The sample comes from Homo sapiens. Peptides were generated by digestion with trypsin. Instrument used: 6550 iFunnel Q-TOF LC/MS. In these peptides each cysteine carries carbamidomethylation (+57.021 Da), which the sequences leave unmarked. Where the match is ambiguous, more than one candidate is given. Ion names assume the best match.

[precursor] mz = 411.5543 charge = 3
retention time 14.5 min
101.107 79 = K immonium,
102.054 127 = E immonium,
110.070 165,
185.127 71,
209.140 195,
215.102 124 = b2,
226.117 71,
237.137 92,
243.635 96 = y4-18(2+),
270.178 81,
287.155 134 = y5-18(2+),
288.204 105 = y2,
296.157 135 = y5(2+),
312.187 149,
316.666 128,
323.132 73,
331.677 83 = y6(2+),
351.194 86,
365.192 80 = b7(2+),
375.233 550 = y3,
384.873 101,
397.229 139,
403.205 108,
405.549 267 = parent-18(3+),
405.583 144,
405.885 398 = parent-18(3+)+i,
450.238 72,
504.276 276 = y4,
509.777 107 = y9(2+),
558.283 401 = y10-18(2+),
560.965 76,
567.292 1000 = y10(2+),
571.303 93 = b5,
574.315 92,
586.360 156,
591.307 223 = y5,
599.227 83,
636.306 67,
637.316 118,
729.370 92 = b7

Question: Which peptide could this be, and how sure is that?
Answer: VDKLDASESLR
Reliability: 0.99

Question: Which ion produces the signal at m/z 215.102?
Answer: The ion observed at m/z 215.102 is b2. It represents the first 2 residues (VD), charge 1+.